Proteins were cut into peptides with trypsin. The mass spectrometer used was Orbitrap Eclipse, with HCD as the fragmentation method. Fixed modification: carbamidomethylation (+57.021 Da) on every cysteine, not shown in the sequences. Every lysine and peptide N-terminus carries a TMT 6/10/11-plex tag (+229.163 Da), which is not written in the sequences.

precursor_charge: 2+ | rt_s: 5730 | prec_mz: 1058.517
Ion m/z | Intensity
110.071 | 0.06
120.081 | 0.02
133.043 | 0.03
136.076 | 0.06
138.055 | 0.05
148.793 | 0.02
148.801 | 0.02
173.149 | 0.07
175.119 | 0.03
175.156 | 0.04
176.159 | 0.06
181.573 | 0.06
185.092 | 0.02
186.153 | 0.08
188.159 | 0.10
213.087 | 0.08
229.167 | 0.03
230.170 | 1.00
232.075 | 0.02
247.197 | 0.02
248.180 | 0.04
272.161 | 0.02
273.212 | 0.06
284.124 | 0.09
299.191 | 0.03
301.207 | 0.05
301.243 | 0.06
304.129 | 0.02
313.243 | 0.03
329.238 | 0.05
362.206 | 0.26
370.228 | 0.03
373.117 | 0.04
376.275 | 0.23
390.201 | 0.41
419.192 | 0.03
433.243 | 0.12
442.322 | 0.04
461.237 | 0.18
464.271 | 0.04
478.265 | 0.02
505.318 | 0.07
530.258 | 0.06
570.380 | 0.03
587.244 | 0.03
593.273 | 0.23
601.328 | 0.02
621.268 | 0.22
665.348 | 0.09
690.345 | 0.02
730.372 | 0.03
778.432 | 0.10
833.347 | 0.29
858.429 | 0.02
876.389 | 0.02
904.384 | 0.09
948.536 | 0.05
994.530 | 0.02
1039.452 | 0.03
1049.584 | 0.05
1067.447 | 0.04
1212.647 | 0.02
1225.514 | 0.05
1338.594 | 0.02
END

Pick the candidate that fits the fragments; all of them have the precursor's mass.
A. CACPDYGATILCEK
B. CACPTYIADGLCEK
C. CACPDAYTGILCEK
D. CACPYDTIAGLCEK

C, namely CACPDAYTGILCEK. Totals of matched b and y ions: 10 for A, 8 for B, 15 for C and 8 for D.

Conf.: 99%
Peak identities:
* 133.04 = Imm-C(cam)
* 136.08 = Imm-Y
* 185.09 = int(PD-CO)
* 213.09 = int(PD)
* 230.17 = cleaved tag
* 232.08 = int(AC)
* 272.16 = int(TGI)
* 284.12 = int(PDA)
* 362.21 = a1
* 373.12 = int(CPD)
* 376.28 = y1
* 390.20 = b1
* 433.24 = a2
* 461.24 = b2
* 505.32 = y2
* 593.27 = a3
* 621.27 = b3
* 665.35 = y3
* 778.43 = y4
* 833.35 = b5
* 876.39 = a6
* 904.38 = b6
* 948.54 = y6
* 1039.45 = a7
* 1049.58 = y7
* 1067.45 = b7
* 1212.65 = y8
* 1225.51 = b9
* 1338.59 = b10